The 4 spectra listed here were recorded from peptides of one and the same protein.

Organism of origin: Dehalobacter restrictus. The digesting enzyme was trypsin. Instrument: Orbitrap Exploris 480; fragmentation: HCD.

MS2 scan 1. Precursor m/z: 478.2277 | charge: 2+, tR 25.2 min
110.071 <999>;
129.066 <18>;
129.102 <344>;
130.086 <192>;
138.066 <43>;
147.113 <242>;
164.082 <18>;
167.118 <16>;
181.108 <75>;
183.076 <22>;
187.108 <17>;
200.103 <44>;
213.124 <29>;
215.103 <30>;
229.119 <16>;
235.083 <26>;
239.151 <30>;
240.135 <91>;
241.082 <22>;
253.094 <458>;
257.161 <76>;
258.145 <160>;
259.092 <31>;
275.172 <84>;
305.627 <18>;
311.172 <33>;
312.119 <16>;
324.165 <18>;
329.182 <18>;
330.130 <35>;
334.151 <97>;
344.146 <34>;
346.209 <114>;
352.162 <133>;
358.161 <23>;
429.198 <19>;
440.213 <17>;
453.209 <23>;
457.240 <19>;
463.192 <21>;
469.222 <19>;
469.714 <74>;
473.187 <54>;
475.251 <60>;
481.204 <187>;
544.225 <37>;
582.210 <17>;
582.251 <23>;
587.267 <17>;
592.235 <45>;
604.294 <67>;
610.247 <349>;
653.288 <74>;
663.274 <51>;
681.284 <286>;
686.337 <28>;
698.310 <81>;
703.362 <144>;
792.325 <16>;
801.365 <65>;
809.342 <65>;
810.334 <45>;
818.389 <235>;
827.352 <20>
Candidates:
- HDVEEAQK, 0.99
Peak identities: H immonium = 110.071; b2 = 253.094; b5 = 610.247; y1-H2O = 129.102; b6 = 681.284; y1 = 147.113; y7 = 818.389; y1-NH3 = 130.086; b4 = 481.204; y2-NH3 = 258.145; y6 = 703.362; b3 = 352.162; y3 = 346.209; b3-H2O = 334.151; y2 = 275.172; y2-H2O = 257.161; a6 = 653.288; p-NH3^2 = 469.714; y5 = 604.294; y7-NH3 = 801.365; b7 = 809.342; y4 = 475.251; internal DVEE = 473.187; b6-H2O = 663.274; b5-H2O = 592.235; internal AQ = 200.103; internal EEA = 330.130; internal DVE = 344.146; internal EE = 259.092; internal DV = 215.103; y6-NH3 = 686.337; b2-H2O = 235.083; a5 = 582.251; internal VEE = 358.161; a4 = 453.209; internal EE-H2O = 241.082; b4-H2O = 463.192; p-H2O^2 = 469.222; y4-H2O = 457.240; internal VEEA = 429.198; y3-NH3 = 329.182; b5^2 = 305.627; a3 = 324.165; internal DV-CO = 187.108; y5-NH3 = 587.267; internal EEA-H2O = 312.119; internal VE = 229.119

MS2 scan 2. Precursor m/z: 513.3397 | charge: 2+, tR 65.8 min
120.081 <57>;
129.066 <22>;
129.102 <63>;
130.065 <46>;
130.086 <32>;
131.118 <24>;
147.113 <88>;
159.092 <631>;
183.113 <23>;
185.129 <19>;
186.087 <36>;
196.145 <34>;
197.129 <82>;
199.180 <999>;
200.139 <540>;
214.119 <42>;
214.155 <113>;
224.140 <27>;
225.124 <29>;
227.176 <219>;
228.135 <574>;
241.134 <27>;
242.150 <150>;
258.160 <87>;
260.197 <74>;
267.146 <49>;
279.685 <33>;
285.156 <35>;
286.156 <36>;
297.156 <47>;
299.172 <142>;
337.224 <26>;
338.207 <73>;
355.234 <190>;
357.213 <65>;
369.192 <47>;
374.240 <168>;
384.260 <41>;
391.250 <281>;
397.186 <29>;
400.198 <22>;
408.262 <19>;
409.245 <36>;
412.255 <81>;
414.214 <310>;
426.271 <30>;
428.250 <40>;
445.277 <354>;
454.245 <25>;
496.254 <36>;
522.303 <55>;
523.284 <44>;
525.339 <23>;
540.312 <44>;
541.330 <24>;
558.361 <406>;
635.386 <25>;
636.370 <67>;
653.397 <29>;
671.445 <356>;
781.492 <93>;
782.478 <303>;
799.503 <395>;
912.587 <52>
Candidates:
- LIQILANLK, 0.99
Peak identities: a2 = 199.180; internal NL = 228.135; internal NL-CO = 200.139; y5 = 558.361; y7 = 799.503; y6 = 671.445; y4 = 445.277; y7-NH3 = 782.478; b2 = 227.176; b3 = 355.234; y3 = 374.240; internal IQ = 242.150; internal LAN = 299.172; internal IQ-CO = 214.155; y1 = 147.113; internal ILAN = 412.255; y2 = 260.197; b3-NH3 = 338.207; y3-NH3 = 357.213; y1-H2O = 129.102; y8 = 912.587; y4-NH3 = 428.250; internal AN = 186.087; y5^2 = 279.685; y1-NH3 = 130.086; internal QILA = 426.271; b3-H2O = 337.224; y5-NH3 = 541.330; internal LA = 185.129

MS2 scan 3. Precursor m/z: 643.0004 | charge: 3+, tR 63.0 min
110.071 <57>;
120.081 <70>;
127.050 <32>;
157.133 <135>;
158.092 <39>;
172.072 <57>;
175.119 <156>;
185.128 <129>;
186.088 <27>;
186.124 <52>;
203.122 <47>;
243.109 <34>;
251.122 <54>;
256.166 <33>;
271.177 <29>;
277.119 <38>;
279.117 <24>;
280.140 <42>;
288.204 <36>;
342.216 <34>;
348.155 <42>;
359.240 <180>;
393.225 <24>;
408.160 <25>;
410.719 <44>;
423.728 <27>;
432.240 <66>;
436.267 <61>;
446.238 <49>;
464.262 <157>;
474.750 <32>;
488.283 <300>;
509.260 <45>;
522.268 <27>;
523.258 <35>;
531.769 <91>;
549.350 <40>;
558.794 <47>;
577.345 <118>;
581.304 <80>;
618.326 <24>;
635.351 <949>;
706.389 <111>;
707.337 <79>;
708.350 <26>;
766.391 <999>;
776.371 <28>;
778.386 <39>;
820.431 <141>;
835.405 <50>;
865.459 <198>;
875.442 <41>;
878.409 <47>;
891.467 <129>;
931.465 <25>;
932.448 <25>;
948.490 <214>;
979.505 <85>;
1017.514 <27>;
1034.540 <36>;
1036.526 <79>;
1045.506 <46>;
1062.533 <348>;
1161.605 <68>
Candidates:
- LAAAHIENAGNVMFEALR, 0.99
Peak identities: y6 = 766.391; y5 = 635.351; b11 = 1062.533; y4 = 488.283; b10 = 948.490; y7 = 865.459; y3 = 359.240; b5 = 464.262; y1 = 175.119; b8 = 820.431; a2 = 157.133; b2 = 185.128; b9 = 891.467; b6 = 577.345; b7 = 706.389; b11^2 = 531.769; y8 = 979.505; b12^2 = 581.304; y9 = 1036.526; F immonium = 120.081; b12 = 1161.605; a5 = 436.267; H immonium = 110.071; internal GN = 172.072; internal MF-CO = 251.122; b9^2 = 446.238; b11-NH3 = 1045.506; b8^2 = 410.719; internal AAH = 280.140; internal FEA = 348.155; a6 = 549.350; y1-NH3 = 158.092; internal FE = 277.119; a11 = 1034.540; y2 = 288.204; b11-NH3^2 = 523.258; y3-NH3 = 342.216; internal NAG = 243.109; b3 = 256.166; b10^2 = 474.750; y2-NH3 = 271.177; b15-NH3^2 = 776.371; internal NA = 186.088; internal MFE = 408.160; b10-NH3 = 931.465; internal AAHI = 393.225; y5-NH3 = 618.326; internal MF = 279.117

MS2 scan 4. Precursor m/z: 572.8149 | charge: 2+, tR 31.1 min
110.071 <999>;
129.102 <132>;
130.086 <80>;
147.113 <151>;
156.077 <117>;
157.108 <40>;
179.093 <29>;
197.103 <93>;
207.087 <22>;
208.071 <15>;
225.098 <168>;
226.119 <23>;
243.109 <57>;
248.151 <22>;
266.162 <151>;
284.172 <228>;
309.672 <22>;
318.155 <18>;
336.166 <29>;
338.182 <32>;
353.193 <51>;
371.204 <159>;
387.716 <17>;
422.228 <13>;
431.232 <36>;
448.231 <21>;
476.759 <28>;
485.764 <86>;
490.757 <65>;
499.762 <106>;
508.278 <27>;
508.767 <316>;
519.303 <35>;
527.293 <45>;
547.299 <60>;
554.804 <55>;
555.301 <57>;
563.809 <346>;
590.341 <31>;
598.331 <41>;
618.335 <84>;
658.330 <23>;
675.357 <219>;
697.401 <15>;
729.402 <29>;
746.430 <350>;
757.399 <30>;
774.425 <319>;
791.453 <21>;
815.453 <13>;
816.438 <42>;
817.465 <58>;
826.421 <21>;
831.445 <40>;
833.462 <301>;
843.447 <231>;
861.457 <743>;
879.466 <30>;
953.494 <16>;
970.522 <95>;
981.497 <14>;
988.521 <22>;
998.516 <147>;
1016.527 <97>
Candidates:
- RGAYVAGVSHK, 0.99
Peak identities: H immonium = 110.071; b9 = 861.457; a8 = 746.430; p-H2O^2 = 563.809; b8 = 774.425; a9 = 833.462; b9-H2O = 843.447; y2 = 284.172; b7 = 675.357; internal SH = 225.098; y3 = 371.204; y1 = 147.113; y2-H2O = 266.162; b10 = 998.516; y1-H2O = 129.102; b10^2 = 499.762; a10 = 970.522; b2-NH3 = 197.103; b6 = 618.335; y1-NH3 = 130.086; b10-H2O^2 = 490.757; b5 = 547.299; y3-H2O = 353.193; y5 = 527.293; y6 = 598.331; b9^2 = 431.232; a5 = 519.303; b7^2 = 338.182; a6 = 590.341; b8-NH3 = 757.399; b7-NH3 = 658.330; b6^2 = 309.672; internal SH-H2O = 207.087; y10 = 988.521; b4 = 448.231; b8^2 = 387.716; y7 = 697.401; b10-NH3 = 981.497; b9-H2O^2 = 422.228

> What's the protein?
FCD domain-containing protein (GQ588_01130, A0A857DFT6).

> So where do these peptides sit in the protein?
RGAYVAGVSHK (74-84), LIQILANLK (152-160), HDVEEAQK (194-201), LAAAHIENAGNVMFEALR (202-219).

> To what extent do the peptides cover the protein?
The peptides cover 46 of the 228 residues, i.e. 20%.